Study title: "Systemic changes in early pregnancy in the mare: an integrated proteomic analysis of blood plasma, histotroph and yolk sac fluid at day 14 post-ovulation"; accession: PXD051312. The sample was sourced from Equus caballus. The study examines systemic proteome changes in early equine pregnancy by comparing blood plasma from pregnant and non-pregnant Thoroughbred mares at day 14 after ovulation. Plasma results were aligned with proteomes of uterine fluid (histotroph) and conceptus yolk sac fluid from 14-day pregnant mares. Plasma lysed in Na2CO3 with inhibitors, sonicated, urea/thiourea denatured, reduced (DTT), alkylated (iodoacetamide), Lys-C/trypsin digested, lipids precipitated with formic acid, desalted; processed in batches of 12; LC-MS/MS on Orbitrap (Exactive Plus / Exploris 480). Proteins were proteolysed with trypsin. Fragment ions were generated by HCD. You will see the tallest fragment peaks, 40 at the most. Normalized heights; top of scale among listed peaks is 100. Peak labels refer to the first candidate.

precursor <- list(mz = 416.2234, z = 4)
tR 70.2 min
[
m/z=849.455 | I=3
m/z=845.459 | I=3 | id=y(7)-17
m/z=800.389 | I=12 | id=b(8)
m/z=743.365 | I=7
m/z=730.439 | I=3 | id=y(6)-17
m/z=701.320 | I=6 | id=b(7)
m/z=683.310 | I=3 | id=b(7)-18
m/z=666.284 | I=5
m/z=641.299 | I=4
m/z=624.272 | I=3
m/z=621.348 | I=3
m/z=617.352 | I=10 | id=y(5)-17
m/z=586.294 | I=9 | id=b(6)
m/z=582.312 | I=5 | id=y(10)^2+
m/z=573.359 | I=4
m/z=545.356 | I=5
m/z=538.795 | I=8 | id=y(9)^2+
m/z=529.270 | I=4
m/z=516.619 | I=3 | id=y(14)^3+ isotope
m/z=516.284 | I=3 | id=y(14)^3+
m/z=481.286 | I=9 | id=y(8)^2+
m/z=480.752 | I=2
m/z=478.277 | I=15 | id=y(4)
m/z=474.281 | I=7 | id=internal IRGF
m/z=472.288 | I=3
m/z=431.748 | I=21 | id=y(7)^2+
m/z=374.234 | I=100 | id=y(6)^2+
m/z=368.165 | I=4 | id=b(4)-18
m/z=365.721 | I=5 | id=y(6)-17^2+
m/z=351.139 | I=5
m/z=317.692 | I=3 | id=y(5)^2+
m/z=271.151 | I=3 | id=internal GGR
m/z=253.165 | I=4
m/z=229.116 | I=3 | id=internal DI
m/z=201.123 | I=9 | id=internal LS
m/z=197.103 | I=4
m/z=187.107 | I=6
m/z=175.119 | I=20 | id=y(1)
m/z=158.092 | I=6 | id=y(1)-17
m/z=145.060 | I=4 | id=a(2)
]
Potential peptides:
  DGGRLSDVDIRGFVR (0.99)
Modifications: none
Mass error: -0.0 ppm
Matched intensity: 81%
Backbone bonds with an ion: 9 of 14
Protein match: Thymidine phosphorylase (TYMP, A0A9L0T2D6)